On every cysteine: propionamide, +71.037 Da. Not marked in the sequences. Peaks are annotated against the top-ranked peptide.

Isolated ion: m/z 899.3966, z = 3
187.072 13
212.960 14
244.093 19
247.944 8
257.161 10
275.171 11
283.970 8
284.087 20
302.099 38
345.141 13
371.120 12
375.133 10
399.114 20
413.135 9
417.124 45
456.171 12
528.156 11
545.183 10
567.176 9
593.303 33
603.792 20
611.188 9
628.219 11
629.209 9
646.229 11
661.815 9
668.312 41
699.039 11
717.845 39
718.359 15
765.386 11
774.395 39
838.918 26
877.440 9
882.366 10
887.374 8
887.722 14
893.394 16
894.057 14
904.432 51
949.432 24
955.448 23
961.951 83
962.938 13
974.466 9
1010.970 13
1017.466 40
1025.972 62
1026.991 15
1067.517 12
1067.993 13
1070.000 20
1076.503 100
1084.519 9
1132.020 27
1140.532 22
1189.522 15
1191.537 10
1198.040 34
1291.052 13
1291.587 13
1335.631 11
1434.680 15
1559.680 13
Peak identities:
- 275.171: y_2 +QK
- 593.303: y_5 +GNF
- 949.432: y_9
- 603.792: y_11++ +TR
- 1335.631: y_12 +E
- 668.312: y_12++
- 1434.680: y_13 +V
- 717.845: y_13++
- 774.395: y_14++ +L
- 838.918: y_15++ +E
- 904.432: y_16++ +M
- 961.951: y_17++ +D
- 1025.972: y_18++ +Q
- 1076.503: y_19++ +T
- 1140.532: y_20++ +Q
- 1198.040: y_21++ +D
- 1291.052: y_23++ +GE
- 302.099: b_3 +N(+0.98)GE
- 417.124: b_4 +D
- 545.183: b_5 +Q
- 646.229: b_6 +T
- 257.161: y_2-H2O
- 765.386: y_14-H2O++
- 1017.466: y_18-NH3++
- 1067.517: y_19-H2O++
- 1067.993: y_19-NH3++
- 1132.020: y_20-NH3++
- 1189.522: y_21-NH3++
- 284.087: b_3-H2O
- 399.114: b_4-H2O
- 528.156: b_5-NH3
- 628.219: b_6-H2O
- 629.209: b_6-NH3
- 893.394: precursor-H2O+++
- 187.072: int. GE
- 244.093: int. DQ
- 345.141: int. DQT
- 375.133: int. QDM
Plausible peptides: {"N(+0.98)GEDQTQDMELVETRPSGDGNFQK": "very high"}
Modifications: deamidation on N1; Mass error: +0.4 ppm; Matched intensity: 76%; Backbone bonds with an ion: 15 of 23; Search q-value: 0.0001; Residues the ladder does not order: G2-E3, T14-R15, P16-D19, G20-F22, Q23-K24

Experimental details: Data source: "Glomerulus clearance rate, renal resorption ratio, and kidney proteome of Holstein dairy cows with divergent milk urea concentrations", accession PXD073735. The sample originates from Bos taurus. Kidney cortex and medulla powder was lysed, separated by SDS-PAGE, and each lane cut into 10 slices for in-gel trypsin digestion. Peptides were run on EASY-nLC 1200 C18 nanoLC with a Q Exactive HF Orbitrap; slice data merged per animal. Recorded for this sample: strain: German Holstein; material: kidney cortex and medulla; medium: total mixed ration, 15% crude protein. Proteolysis was carried out with trypsin. The peptides were measured on Q Exactive HF.